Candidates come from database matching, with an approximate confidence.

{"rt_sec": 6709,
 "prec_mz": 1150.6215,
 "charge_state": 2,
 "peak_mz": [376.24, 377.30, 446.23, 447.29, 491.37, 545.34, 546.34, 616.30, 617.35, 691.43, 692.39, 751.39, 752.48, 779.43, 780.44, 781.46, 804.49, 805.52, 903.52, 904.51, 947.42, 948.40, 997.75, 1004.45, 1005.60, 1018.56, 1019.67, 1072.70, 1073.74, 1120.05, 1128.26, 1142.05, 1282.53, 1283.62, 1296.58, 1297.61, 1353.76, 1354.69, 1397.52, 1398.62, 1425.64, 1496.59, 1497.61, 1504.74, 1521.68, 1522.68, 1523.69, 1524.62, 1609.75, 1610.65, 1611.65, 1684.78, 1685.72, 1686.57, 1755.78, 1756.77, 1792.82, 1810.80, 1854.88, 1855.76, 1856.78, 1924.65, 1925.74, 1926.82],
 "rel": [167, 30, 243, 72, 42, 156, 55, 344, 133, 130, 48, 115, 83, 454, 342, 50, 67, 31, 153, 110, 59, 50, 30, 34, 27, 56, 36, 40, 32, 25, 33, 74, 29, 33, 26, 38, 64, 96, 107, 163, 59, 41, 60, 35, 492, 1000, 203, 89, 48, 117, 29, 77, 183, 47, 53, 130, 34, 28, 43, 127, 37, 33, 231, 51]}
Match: (tmt)-TDVAYPAGFMDVISIDK(tmt)
Confidence: 99%
Modifications: a TMT 6/10/11-plex tag on the N-terminus and a TMT 6/10/11-plex tag on K17
Calculated monoisotopic mass: 2299.2176 Da
Mass error: +4.7 ppm
Intensity explained: 51%
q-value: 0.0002
Protein match: 40S ribosomal protein S4 (Rps4l, Q3V1Z5)
Protein positions: 78-94
Species: Mus musculus
Measured neutral mass: 2299.228 Da
Order taken from the database: T1-D2, P6-A7, F9-M10, S14-I15
Fragment ions: [(376.24, "y1"), (377.30, "y1 13C"), (446.23, "b2"), (447.29, "b2 13C"), (491.37, "y2"), (545.34, "b3"), (546.34, "b3 13C"), (616.30, "b4"), (617.35, "b4 13C"), (691.43, "y4"), (692.39, "y4 13C"), (751.39, "a5"), (779.43, "b5"), (804.49, "y5"), (805.52, "y5 13C"), (903.52, "y6"), (904.51, "y6 13C"), (947.42, "b7"), (1004.45, "b8"), (1005.60, "b8 13C"), (1018.56, "y7"), (1019.67, "y7 13C"), (1282.53, "b10"), (1296.58, "y9"), (1353.76, "y10"), (1397.52, "b11"), (1496.59, "b12"), (1504.74, "y12-17"), (1521.68, "y12"), (1609.75, "b13"), (1684.78, "y13"), (1755.78, "y14"), (1792.82, "b15-17"), (1854.88, "y15")]

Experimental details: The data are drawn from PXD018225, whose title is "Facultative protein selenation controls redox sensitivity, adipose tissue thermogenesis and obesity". The biological material was derived from Mus musculus. Proteins were subjected to digestion with trypsin. Acquisition details: instrument LTQ Orbitrap Velos, fragmentation CID. Expect fragment mass errors of up to 0.5 m/z.